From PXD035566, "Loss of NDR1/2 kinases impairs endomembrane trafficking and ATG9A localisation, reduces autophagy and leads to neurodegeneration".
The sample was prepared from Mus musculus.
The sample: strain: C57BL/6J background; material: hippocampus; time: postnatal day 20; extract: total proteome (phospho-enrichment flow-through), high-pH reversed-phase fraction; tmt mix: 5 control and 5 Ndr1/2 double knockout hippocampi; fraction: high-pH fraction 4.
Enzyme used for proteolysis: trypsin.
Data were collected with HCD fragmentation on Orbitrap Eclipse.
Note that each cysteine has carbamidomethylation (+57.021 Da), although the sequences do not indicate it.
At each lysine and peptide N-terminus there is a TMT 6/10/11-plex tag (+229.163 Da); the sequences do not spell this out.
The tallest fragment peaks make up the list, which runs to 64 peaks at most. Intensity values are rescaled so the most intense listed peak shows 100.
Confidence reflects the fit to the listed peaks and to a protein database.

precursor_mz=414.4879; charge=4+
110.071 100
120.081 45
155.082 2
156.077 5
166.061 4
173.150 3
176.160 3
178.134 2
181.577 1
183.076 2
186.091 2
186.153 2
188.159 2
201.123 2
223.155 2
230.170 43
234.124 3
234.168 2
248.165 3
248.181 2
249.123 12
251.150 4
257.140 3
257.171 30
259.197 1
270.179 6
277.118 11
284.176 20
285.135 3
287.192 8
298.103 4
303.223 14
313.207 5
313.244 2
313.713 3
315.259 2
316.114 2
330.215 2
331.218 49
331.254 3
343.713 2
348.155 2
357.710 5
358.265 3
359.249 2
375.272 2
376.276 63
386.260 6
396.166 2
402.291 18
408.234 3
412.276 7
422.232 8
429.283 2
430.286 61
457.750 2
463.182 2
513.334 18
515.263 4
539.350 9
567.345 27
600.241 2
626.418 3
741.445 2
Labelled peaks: 376.276 (y1 +K), 513.334 (y2 +H), 257.171 (y2++), 626.418 (y3 +L), 313.713 (y3++), 741.445 (y4 +D), 331.218 (b1 +T), 430.286 (b2 +V), 567.345 (b3 +H), 284.176 (b3++), 357.710 (b4++ +F), 422.232 (b5++ +E), 457.750 (b6++ +A), 515.263 (b7++ +D), 358.265 (y1-H2O), 359.249 (y1-NH3), 412.276 (b2-H2O), 303.223 (a1), 402.291 (a2), 539.350 (a3), 223.155 (int(LH-CO)), 249.123 (int(FE-CO)), 251.150 (int(LH)), 257.140 (int(HF-CO)), 277.118 (int(FE)), 285.135 (int(HF)), 298.103 (int(EAD-H2O)), 316.114 (int(EAD)), 348.155 (int(FEA)), 463.182 (int(FEAD)), 110.071 (imm H), 120.081 (imm F), 230.170 (whole tag)
Likeliest peptide: TVHFEADLHK
Posterior probability: 0.99
Mods: only the fixed ones | Molecular formula: C70[13C]8H121N17[15N]2O20 | Calculated mass: 1653.9244 Da | Precursor error: -1.2 ppm | Explained intensity: 87% | Bond coverage: 9 of 9 | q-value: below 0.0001 | Neutral mass: 1653.922 Da | Order not fixed by the main ion series: none